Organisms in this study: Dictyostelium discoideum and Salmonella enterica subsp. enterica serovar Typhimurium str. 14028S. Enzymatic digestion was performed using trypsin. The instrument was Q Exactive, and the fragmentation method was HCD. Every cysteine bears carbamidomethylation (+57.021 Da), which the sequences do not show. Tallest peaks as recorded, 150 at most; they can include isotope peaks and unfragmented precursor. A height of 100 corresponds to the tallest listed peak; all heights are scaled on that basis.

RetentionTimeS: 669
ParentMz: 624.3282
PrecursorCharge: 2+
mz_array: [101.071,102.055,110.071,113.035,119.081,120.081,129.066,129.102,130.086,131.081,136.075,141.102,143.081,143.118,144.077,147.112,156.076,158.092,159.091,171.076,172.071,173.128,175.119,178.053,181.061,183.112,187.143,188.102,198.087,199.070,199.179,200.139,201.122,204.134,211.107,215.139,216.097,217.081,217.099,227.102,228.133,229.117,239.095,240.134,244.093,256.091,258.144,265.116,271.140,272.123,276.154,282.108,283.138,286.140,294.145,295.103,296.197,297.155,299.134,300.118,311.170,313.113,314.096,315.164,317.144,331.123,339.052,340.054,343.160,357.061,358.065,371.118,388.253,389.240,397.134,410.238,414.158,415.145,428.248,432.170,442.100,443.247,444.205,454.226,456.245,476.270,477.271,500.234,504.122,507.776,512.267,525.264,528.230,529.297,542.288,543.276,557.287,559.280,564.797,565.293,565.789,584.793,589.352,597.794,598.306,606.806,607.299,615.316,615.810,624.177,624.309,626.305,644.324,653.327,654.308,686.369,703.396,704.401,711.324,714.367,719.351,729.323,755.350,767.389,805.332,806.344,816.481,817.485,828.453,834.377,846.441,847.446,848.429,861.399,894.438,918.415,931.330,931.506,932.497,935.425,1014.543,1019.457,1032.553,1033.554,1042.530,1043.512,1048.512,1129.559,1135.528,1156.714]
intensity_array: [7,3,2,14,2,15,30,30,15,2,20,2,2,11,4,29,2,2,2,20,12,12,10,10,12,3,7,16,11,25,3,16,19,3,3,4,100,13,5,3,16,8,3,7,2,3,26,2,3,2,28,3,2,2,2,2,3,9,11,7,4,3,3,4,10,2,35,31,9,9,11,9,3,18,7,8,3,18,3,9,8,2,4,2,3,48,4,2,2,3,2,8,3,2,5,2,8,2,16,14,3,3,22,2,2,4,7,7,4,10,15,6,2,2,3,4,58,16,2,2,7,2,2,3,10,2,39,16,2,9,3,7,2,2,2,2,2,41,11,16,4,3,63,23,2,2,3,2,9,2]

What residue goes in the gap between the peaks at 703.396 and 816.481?
Here the gap is 113.085, a match for leucine or isoleucine (L/I) with its residue mass of 113.084.

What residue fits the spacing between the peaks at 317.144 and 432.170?
Observed difference: 115.026. Matching residue: aspartate (D). Residue mass: 115.027.

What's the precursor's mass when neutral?
1246.642 Da. Working: subtract the proton mass 1.00728 from the m/z, then multiply by 2.

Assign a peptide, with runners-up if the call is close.
TNTDINLSIEK
Match probability: 0.99

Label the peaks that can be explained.
ion	m/z
y1	147.112
y2	276.154
y3	389.240
y4	476.270
y5	589.352
y6	703.396
y7	816.481
y8	931.506
y9	1032.553
b2	216.097
b3	317.144
b4	432.170
y1-H2O	129.102
y1-NH3	130.086
y2-H2O	258.144
y6-NH3	686.369
y9-H2O	1014.543
y9-H2O²⁺	507.776
y10-H2O²⁺	564.797
b2-H2O	198.087
b2-NH3	199.070
b3-H2O	299.134
b3-NH3	300.118
b4-H2O	414.158
b4-NH3	415.145
b5-NH3	528.230
b7-NH3	755.350
a2	188.102
p-H2O²⁺	615.316
p-NH3²⁺	615.810
int. LS-CO	173.128
int. LS-H2O	183.112
int. IN-CO	200.139
int. LS	201.122
int. TD	217.081
int. IN	228.133
int. DI	229.117
int. NLS-H2O	297.155
int. NTD-H2O	313.113
int. NLS	315.164
int. NTD	331.123
int. DIN	343.160
int. INLS	428.248
int. LSIE	443.247
int. NTDI	444.205
int. DINL	456.245
Imm-E	102.055
b2+i	217.099
y4+i	477.271
y6+i	704.401
y7+i	817.485
y9+i	1033.554

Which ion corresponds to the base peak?
The ion b2 gives the peak at m/z 216.097; it corresponds to the first 2 residues (TN), charge 1+.

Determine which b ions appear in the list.
b2, b3 and b4.